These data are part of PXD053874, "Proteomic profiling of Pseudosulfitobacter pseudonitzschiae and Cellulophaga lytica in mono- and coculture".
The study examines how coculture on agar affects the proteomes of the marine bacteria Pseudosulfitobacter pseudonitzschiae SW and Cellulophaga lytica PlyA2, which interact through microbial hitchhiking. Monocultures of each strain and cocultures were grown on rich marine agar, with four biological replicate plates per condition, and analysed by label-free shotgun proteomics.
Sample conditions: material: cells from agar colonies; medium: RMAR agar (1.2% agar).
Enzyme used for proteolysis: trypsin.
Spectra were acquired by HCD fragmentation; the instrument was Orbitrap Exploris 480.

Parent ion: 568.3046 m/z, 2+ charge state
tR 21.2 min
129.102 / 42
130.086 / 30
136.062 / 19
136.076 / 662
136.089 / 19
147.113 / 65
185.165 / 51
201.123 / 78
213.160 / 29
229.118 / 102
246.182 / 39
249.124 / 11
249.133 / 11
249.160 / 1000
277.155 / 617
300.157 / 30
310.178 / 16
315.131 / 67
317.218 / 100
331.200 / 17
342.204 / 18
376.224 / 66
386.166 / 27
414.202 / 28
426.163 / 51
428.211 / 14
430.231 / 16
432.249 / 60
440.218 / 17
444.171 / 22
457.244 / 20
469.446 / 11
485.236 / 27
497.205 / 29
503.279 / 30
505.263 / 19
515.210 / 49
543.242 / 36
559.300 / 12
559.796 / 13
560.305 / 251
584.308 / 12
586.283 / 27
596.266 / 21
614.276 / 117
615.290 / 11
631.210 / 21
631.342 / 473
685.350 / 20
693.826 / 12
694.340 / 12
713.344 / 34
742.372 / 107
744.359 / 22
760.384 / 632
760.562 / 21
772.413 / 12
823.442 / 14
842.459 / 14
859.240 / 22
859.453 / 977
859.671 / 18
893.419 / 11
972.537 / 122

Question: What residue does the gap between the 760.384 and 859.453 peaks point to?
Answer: Spacing 99.069 -> valine (V), residue mass 99.068.

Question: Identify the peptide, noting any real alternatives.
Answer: YLVEAGADAVK
Certainty: confident

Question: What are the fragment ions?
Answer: 129.102 -> y1-H2O; 130.086 -> y1-NH3; 136.076 -> immonium Y; 147.113 -> y1; 185.165 -> int LV-CO; 201.123 -> int VE-CO; 213.160 -> int LV; 229.118 -> int VE; 246.182 -> y2; 249.160 -> a2; 277.155 -> b2; 300.157 -> int VEA; 315.131 -> int AGAD; 317.218 -> y3; 342.204 -> int LVE; 376.224 -> b3; 430.231 -> y9^2+; 432.249 -> y4; 503.279 -> y5; 505.263 -> b4; 559.300 -> precursor-H2O^2+; 559.796 -> precursor-NH3^2+; 560.305 -> y6; 631.342 -> y7; 742.372 -> y8-H2O; 760.384 -> y8; 859.453 -> y9; 972.537 -> y10

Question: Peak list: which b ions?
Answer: b2, b3 and b4.

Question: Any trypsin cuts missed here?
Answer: No, none.

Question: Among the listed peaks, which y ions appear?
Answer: y1, y2, y3, y4, y5, y6, y7, y8, y9 and y10.